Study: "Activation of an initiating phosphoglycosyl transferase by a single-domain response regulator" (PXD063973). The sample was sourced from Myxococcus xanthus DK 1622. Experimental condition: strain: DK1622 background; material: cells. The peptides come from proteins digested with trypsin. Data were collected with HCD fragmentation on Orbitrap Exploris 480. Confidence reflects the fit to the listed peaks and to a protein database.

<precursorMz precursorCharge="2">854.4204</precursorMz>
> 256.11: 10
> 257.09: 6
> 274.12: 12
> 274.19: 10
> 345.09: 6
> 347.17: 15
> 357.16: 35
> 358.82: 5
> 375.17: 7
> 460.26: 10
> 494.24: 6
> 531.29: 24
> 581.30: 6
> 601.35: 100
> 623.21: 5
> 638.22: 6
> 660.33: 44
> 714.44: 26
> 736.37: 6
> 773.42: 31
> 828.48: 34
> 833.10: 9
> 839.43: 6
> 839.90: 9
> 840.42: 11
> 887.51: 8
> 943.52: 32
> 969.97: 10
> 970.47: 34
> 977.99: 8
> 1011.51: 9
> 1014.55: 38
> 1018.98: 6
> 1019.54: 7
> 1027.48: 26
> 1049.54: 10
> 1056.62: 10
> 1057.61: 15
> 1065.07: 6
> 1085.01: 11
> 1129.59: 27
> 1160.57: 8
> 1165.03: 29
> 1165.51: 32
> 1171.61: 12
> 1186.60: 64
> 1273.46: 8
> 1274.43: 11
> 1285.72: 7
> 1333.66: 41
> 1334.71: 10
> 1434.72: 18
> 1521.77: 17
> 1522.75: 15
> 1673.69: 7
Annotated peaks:
y2 +VR 274.19
y5 +PMV 601.35
y6 +L 714.44
y7 +N 828.48
y8 +W 1014.55
y9 +D 1129.59
y10 +G 1186.60
y11 +F 1333.66
y12 +T 1434.72
y13 +S 1521.77
b2 +WS 274.12
b3 +T 375.17
b2-H2O 256.11
b3-H2O 357.16
a3 347.17
Sequence: WSTFGDWNLPMVVR
Confidence: 99%
PTMs: none | Error: +1.4 ppm | Share of listed intensity explained: 46% | Cleavages seen: 10 of 13 | Observed mass: 1706.826 Da | Peptide ends: one end was not made by the enzyme